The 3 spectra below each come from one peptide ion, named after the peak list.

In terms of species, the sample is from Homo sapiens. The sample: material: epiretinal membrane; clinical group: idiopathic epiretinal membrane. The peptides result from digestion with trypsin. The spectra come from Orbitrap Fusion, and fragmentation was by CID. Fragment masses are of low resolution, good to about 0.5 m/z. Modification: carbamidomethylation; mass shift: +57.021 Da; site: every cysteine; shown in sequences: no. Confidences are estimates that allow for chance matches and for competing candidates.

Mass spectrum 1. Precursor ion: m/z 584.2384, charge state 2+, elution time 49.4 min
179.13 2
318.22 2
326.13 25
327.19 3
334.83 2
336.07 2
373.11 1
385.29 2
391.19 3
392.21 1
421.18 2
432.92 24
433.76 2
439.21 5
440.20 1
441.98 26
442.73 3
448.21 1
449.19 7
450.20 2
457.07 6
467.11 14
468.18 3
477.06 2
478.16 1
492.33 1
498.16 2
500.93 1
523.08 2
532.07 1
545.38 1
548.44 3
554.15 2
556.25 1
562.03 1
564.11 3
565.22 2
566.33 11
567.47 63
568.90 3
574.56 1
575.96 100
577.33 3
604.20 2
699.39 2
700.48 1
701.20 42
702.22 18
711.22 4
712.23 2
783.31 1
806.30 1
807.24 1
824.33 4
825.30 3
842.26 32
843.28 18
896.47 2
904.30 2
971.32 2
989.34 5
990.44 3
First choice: FSTMPFMFC 99%
Modifications: only the fixed ones | Bond coverage: 6 of 8 | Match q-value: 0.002 | Observed mass: 1166.462 Da
Peak identities: 575.96: precursor-17^2, 701.20: y5, 842.26: b7, 326.13: y2, 843.28: b7 iso1, 702.22: y5 iso1, 467.11: b4, 449.19: b4-18, 457.07: y3, 989.34: b8, 824.33: b7-18, 711.22: b6, 990.44: b8 iso1, 468.18: b4 iso1, 564.11: b5, 604.20: y4, 336.07: b3, 450.20: b4-18 iso1

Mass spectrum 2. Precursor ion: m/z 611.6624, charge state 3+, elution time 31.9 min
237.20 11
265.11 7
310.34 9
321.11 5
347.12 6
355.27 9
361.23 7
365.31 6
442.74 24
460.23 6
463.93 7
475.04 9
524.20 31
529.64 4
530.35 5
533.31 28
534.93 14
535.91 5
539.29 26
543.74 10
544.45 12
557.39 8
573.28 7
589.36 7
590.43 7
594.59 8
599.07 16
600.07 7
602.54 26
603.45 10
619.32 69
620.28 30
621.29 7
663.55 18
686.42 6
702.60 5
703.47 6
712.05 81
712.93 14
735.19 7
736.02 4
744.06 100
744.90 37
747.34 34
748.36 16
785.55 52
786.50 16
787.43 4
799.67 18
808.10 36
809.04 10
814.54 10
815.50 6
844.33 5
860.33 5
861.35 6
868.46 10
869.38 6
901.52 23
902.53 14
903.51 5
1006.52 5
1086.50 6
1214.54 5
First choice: SMQP(ox)LKGQSIQPFISR 98%
Modifications: oxidation on P4 | Bond coverage: 7 of 15 | Observed mass: 1831.965 Da
Peak identities: 744.06: y13^2, 619.32: y5, 808.10: y14^2, 747.34: y6, 620.28: y5 iso1, 539.29: y14^3, 748.36: y6 iso1, 599.07: b11-18^2, 534.93: b10-18^2, 543.74: b10^2, 868.46: b8-18, 310.34: y5^2, 573.28: b5, 347.12: b3, 460.23: b4, 1086.50: b10, 869.38: b8-18 iso1, 860.33: y7, 1214.54: b11

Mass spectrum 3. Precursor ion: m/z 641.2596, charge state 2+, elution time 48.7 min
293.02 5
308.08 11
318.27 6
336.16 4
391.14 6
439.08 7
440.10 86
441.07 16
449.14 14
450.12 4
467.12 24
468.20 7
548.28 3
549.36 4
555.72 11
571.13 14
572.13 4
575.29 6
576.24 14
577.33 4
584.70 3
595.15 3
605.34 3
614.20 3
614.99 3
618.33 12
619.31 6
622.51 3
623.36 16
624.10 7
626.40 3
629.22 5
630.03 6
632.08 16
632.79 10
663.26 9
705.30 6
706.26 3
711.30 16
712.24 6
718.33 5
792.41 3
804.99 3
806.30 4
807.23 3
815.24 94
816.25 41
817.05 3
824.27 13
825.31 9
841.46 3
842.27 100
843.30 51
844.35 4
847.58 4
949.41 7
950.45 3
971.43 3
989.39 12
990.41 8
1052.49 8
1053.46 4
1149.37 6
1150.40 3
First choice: FSTMPFMFCN 99%
Modifications: only the fixed ones | Bond coverage: 7 of 9 | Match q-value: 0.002 | Observed mass: 1280.505 Da
Peak identities: 842.27: b7, 815.24: y6, 440.10: y3, 843.30: b7 iso1, 816.25: y6 iso1, 467.12: b4, 632.08: precursor-18^2, 441.07: y3 iso1, 711.30: b6, 449.14: b4-18, 571.13: y4, 824.27: b7-18, 989.39: b8, 308.08: a3, 990.41: b8 iso1, 468.20: b4 iso1, 439.08: a4, 712.24: b6 iso1, 1149.37: b9, 293.02: y2, 718.33: y5, 572.13: y4 iso1, 336.16: b3, 971.43: b8-18, 1150.40: b9 iso1